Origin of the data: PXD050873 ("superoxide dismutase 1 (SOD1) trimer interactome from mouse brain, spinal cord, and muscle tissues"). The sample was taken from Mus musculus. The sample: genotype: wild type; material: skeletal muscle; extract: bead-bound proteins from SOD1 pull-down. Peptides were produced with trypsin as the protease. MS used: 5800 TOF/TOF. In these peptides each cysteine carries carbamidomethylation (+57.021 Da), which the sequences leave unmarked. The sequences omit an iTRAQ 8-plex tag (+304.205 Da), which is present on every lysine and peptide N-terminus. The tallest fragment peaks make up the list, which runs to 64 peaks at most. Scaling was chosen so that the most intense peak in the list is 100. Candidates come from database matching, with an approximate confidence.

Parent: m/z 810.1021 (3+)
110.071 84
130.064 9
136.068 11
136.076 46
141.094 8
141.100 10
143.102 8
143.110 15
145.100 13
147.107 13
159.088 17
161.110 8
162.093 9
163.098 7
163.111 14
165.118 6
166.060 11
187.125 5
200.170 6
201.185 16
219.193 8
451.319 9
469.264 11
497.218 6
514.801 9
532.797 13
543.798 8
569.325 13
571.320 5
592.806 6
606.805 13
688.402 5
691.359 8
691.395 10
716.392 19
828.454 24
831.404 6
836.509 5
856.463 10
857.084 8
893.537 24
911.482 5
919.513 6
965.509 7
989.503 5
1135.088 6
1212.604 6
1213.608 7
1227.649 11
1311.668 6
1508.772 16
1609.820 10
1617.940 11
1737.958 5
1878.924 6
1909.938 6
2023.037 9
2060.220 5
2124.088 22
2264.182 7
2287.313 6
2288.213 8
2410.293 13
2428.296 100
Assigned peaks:
mz,ion
451.319,y1
836.509,y5
893.537,y6
2023.037,y15
569.325,b2
716.392,b3
1212.604,b7
606.805,b7++
1311.668,b8
1878.924,b14
831.404,b12-H2O++
688.402,a3
2428.296,parent
497.218,int. PHFD
110.071,immonium H
136.076,immonium Y
1213.608,b7 13C
Top hit: TYFPHFDVSHGSAQVK
P(correct): 99%
PTMs: only the fixed ones | Molecular formula: C98[13C]14H166N28[15N]2O30 | Theoretical neutral mass: 2427.2797 Da | Matched intensity: 44% | Bonds covered: 9 of 15 | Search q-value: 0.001 | Order taken from the database: P4-D7, S9-H10, S12-Q14